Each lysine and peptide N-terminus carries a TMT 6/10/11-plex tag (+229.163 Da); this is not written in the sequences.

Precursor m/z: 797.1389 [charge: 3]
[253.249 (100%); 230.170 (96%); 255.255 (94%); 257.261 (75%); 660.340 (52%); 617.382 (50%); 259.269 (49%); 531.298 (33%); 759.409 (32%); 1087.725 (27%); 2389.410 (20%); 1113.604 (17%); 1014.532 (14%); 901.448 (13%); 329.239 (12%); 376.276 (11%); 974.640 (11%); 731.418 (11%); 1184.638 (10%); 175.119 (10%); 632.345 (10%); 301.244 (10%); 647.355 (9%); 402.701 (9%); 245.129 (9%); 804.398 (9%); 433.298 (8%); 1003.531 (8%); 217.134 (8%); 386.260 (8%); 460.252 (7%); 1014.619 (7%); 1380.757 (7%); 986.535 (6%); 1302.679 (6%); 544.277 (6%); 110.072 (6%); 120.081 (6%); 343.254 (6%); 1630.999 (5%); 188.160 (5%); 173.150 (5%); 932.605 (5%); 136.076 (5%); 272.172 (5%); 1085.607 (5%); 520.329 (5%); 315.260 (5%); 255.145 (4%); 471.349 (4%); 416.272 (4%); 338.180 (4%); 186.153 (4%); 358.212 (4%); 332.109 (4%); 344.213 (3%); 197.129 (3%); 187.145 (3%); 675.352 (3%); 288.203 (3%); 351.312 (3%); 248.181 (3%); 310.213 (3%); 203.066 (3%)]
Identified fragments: 376.276: y1 +K | 433.298: y2 +G | 520.329: y3 +S | 617.382: y4 +P | 974.640: y5 +K | 1087.725: y6 +L | 1630.999: y11 | 329.239: b1 +V | 416.272: b2 +S | 531.298: b3 +D | 660.340: b4 +E | 759.409: b5 +V | 1003.531: b7 +PF | 1302.679: b10 +IAD | 301.244: a1 | 632.345: a4 | 731.418: a5 | 2389.410: precursor | 332.109: int SDE | 358.212: int PFI | 544.277: int PFIAD | 120.081: immonium F | 230.170: tag ion
Rank 1: VSDEVPFIADLKPSGK
ID confidence: secure
Elemental formula: C101[13C]12H184N21[15N]3O31; Theoretical neutral mass: 2388.3873 Da; Precursor error: +3.2 ppm; Share of listed intensity explained: 44%; Bonds covered: 12 of 15; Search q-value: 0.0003; Protein match: dihydroxy-acid dehydratase (KIW84_014941, A0A9D5BNY2); Position in protein: 366-381; Organism: Pisum sativum; Precursor neutral mass: 2388.395 Da

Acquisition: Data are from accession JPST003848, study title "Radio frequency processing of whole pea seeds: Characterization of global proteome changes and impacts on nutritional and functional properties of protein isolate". Sampled organism(s): Lathyrus oleraceus subsp. oleraceus. Sample conditions: material: seed protein isolate. The digesting enzyme was trypsin. The instrument used was Q Exactive.